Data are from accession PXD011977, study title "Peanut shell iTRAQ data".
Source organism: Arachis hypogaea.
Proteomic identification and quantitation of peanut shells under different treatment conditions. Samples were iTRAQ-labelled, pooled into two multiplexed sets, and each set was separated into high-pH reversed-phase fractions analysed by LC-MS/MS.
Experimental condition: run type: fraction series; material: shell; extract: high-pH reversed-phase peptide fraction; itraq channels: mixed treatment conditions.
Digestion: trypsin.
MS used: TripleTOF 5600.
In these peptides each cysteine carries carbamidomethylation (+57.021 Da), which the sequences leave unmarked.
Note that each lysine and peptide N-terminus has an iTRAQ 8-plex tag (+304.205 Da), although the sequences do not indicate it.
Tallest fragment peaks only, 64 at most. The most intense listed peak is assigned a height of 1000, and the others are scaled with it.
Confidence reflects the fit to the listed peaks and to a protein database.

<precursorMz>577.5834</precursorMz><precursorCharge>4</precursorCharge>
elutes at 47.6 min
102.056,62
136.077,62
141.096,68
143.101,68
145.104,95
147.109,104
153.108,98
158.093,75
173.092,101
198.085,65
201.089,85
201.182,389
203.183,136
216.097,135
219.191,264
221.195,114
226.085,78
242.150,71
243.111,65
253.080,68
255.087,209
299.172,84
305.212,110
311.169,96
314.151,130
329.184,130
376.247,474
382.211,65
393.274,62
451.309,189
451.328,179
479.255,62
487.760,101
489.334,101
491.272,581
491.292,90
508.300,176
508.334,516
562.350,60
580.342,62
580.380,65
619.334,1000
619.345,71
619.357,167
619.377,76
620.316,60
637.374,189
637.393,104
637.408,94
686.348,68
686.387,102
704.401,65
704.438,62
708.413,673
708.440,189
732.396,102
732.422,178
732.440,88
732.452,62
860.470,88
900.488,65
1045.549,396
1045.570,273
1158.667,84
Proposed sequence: ADQIQNAILNTIAEGK, probability 99%
Molecular formula: C86[13C]14H171N27[15N]2O32 | Monoisotopic mass: 2306.3055 Da | Error: -0.4 ppm | Explained intensity: 46% | Bonds covered: 9 of 15 | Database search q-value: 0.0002 | Neutral mass: 2306.304 Da | Residues the ladder does not order: I4-Q5, N6-A7, I8-I12
Identified fragments:
m/z 619.334: b3
m/z 708.413: y4
m/z 491.272: b2
m/z 508.334: y2
m/z 376.247: b1
m/z 1045.549: b7
m/z 451.309: y1
m/z 637.374: y3
m/z 216.097: int. NT
m/z 305.212: intact tag
m/z 860.470: b5
m/z 299.172: int. NAI
m/z 242.150: int. QI
m/z 198.085: int. NT-H2O